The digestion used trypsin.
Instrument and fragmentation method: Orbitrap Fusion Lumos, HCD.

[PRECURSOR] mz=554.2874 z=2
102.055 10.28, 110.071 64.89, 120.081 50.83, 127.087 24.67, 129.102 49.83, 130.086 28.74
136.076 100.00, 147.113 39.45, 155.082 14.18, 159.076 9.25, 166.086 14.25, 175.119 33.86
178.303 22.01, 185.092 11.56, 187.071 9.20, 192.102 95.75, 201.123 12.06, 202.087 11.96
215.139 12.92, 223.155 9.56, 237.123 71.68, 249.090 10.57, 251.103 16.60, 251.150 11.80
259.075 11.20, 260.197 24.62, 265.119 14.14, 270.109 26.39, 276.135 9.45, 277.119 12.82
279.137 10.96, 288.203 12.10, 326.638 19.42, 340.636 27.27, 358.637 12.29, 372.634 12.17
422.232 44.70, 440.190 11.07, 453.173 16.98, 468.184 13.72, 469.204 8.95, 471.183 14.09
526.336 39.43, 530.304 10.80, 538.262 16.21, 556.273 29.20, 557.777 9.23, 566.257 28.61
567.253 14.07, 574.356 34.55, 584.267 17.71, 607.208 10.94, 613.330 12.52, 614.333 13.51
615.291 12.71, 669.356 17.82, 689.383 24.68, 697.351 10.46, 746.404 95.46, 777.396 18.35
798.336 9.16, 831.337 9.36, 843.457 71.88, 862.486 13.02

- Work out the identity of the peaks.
  147.113  y1
260.197  y2
574.356  y6
689.383  y7
746.404  y8
843.457  y9
422.232  y9^2
265.119  b2
129.102  y1-H2O
130.086  y1-NH3
237.123  a2
270.109  int. PGD
471.183  int. PGDGGS
136.076  imm Y

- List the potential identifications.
  YTPGDGGSLLK
Confidence in the match: 99%

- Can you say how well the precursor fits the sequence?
  Against the calculated m/z of 554.2877, the error is -0.5 ppm.

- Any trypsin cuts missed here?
  None were missed.